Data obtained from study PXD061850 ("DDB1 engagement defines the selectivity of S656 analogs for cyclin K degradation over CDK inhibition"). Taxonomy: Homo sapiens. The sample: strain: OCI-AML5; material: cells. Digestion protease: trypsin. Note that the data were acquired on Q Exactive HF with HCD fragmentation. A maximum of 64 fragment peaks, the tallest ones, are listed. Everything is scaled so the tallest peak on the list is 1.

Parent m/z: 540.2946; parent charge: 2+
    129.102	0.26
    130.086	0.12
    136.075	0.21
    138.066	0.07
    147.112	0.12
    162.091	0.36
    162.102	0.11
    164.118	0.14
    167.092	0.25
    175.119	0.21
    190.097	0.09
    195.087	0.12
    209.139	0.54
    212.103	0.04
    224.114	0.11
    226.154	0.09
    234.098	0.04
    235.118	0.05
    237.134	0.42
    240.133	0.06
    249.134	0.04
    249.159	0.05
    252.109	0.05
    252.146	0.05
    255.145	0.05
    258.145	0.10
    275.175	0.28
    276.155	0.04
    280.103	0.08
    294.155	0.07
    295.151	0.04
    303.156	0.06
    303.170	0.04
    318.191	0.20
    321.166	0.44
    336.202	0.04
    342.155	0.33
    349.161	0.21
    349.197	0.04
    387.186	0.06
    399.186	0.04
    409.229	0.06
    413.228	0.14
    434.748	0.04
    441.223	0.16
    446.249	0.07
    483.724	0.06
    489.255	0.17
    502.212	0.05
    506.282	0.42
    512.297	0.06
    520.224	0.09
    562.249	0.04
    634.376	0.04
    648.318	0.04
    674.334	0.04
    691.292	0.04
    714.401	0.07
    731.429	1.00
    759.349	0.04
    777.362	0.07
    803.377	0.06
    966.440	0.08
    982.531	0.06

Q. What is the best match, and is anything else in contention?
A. PGGHPKPPHR (confident)

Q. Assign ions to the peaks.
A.
- y1, 175.119
- y3, 409.229
- y4, 506.282
- y5, 634.376
- y6, 731.429
- y7 2+, 434.748
- y9, 982.531
- b3, 212.103
- b4, 349.161
- y2-NH3, 295.151
- y4-NH3, 489.255
- y6-NH3, 714.401
- a4, 321.166
- int. GGH, 252.109